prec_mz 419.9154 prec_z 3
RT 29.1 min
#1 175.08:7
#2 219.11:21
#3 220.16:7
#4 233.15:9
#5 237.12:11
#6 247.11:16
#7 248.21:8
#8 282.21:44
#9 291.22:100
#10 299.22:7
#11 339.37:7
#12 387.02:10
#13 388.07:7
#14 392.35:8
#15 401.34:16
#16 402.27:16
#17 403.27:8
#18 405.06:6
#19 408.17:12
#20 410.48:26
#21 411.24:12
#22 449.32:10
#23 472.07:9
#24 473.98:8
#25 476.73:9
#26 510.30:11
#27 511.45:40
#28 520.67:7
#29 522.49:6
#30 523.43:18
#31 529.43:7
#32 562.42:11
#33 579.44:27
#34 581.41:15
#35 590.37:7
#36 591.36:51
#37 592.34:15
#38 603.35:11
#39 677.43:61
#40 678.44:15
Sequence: VHVLIDPSIHK - 99%
Chemical formula: C58H96N16O15
Precursor error: +0.2 ppm
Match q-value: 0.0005
Neutral mass: 1256.724 Da
Residues whose order the peaks leave open: V1-H2, V3-L4, P7-K11
Peak annotations:
219.11,b2-H2O
233.15,y6 3+
237.12,b2
291.22,y5 2+
339.37,b6 2+
449.32,b4
511.45,y9 2+
562.42,b5
581.41,y5
677.43,b6
678.44,b6 13C

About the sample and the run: Sample conditions: run type: fraction series; organism: Methanosaeta and Candidatus Velamenicoccus archaeovorus (enrichment culture); material: cells; medium: methanogenic medium with limonene as carbon source; fraction: gel slice 10. The peptides come from proteins digested with trypsin. Recorded with CID fragmentation (instrument: LTQ Orbitrap Velos). Fragment tolerance: 0.5 m/z.